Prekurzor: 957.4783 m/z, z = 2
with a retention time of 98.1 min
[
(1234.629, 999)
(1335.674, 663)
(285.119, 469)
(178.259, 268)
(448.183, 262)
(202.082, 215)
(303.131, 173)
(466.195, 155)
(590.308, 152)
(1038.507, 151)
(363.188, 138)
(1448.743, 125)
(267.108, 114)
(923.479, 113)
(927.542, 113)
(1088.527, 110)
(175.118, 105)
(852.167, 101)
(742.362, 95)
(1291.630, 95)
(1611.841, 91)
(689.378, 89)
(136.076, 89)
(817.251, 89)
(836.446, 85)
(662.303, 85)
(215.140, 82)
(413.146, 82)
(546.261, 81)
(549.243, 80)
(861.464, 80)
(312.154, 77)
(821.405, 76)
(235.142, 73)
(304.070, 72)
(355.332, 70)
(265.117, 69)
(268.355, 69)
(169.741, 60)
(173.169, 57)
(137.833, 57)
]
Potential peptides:
#1 NSTYITPVDSFVNLSEK [firm]
PTMs: none
Molecular formula: C85H132N20O30
Theoretical neutral mass: 1912.9418 Da
Error: +0.1 ppm
Explained intensity: 69%
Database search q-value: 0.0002
Precursor neutral mass: 1912.942 Da
Stretches of unproven order: N1-S2, P7-V8, N13-L14, S15-K17
Fragment annotation:
[
(1234.629, 999) <y11>
(1335.674, 663) <y12>
(285.119, 469) <b3-H2O>
(178.259, 268) <unassigned>
(448.183, 262) <b4-H2O>
(202.082, 215) <b2>
(303.131, 173) <b3>
(466.195, 155) <b4>
(590.308, 152) <y5>
(1038.507, 151) <y9>
(363.188, 138) <y3>
(1448.743, 125) <y13>
(267.108, 114) <unassigned>
(923.479, 113) <y8>
(927.542, 113) <unassigned>
(1088.527, 110) <unassigned>
(175.118, 105) <unassigned>
(852.167, 101) <unassigned>
(742.362, 95) <unassigned>
(1291.630, 95) <unassigned>
(1611.841, 91) <y14>
(689.378, 89) <y6>
(136.076, 89) <Imm-Y>
(817.251, 89) <unassigned>
(836.446, 85) <y7>
(662.303, 85) <b6-H2O>
(215.140, 82) <IT internal>
(413.146, 82) <unassigned>
(546.261, 81) <unassigned>
(549.243, 80) <unassigned>
(861.464, 80) <unassigned>
(312.154, 77) <PVD internal>
(821.405, 76) <unassigned>
(235.142, 73) <unassigned>
(304.070, 72) <unassigned>
(355.332, 70) <unassigned>
(265.117, 69) <TY internal>
(268.355, 69) <unassigned>
(169.741, 60) <unassigned>
(173.169, 57) <unassigned>
(137.833, 57) <unassigned>
]

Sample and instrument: Sample conditions: organism: Saccharomyces cerevisiae. For digestion, trypsin was used. The fragmentation method was HCD.